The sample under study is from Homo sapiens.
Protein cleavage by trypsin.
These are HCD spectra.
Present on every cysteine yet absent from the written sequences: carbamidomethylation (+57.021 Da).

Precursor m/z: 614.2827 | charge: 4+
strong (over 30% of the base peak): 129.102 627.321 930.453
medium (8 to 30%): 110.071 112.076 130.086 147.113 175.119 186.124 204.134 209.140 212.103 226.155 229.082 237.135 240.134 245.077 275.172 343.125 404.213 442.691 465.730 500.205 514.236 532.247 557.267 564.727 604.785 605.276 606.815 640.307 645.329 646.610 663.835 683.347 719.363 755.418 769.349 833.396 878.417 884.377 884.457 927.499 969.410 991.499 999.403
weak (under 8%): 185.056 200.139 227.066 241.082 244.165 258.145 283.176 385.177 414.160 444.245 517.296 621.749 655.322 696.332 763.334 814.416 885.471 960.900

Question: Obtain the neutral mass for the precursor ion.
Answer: The value is 2453.102 Da, the product of (m/z − 1.00728) and 4.

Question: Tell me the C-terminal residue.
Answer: K (lysine).

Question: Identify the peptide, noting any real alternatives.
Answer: [-17.0265]-QERKDEDDENGPKPNSDLEAGK [99%]

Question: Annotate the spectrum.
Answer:
y1-H2O: 129.102
y9: 930.453
b17++: 969.410
y2: 204.134
y1: 147.113
y3: 275.172
b8++: 500.205
y9++: 465.730
y13++: 663.835
b7++: 442.691
y1-NH3: 130.086
y4: 404.213
b17+++: 646.610
y2-H2O: 186.124
b8: 999.403
b9++: 564.727
y7: 719.363
b7: 884.377
b6: 769.349
y12++: 606.815
y8: 833.396
b5: 640.307
b17-NH3++: 960.900
y5: 517.296
y3-NH3: 258.145
internal PNSD: 414.160
b2: 241.082
y13-NH3++: 655.322
internal GPK: 283.176
b10++: 621.749
b6++: 385.177

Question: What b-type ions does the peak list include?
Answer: b2, b5, b6, b7, b8, b9, b10 and b17.

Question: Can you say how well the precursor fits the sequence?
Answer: Calc. m/z 614.2808, error +3.0 ppm.

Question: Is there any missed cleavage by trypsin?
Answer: The peptide has 2, after R3 and K4.

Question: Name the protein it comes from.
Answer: Sodium channel protein type 2 subunit alpha (SCN2A, Q99250), residues 39 to 60.